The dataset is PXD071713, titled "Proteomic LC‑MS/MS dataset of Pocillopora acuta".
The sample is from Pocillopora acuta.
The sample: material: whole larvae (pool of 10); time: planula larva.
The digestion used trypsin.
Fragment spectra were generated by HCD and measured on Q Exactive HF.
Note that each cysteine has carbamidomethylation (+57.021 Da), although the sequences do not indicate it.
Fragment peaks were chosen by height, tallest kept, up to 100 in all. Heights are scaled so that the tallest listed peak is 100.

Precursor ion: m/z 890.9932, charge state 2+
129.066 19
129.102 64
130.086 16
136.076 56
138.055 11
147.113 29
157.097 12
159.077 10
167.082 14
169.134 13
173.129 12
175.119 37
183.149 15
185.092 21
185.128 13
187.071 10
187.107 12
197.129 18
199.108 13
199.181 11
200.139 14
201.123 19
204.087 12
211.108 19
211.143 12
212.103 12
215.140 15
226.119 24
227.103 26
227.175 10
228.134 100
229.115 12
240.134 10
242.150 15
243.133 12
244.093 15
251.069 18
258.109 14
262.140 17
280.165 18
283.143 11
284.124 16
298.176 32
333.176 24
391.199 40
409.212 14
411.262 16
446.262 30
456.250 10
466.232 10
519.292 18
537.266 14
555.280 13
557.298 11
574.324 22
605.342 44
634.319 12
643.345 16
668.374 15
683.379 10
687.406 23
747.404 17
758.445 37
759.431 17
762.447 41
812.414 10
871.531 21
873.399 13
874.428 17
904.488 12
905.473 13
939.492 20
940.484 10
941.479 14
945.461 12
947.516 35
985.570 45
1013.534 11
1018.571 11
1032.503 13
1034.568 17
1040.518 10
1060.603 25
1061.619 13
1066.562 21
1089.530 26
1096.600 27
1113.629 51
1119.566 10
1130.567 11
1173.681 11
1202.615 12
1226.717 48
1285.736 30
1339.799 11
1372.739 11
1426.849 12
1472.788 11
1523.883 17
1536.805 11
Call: GAEPSLLQNLALQLADK
Posterior probability: 0.99
Also possible: -
Calculated monoisotopic mass: 1779.9731 Da
Mass error: -0.7 ppm
Backbone bonds with an ion: 14 of 16
Ions assigned: 129.066 = b(2), 129.102 = y(1)-H2O, 130.086 = y(1)-NH3, 147.113 = y(1), 258.109 = b(3), 262.140 = y(2), 280.165 = internal PSL-H2O, 298.176 = internal PSL, 333.176 = y(3), 411.262 = internal PSLL, 446.262 = y(4), 537.266 = b(6)-H2O, 555.280 = b(6), 557.298 = y(5)-NH3, 574.324 = y(5), 605.342 = y(11)-NH3++, 687.406 = y(6), 758.445 = y(7), 762.447 = y(14)++, 871.531 = y(8), 985.570 = y(9), 1096.600 = y(10)-NH3, 1113.629 = y(10), 1226.717 = y(11), 1339.799 = y(12), 1523.883 = y(14)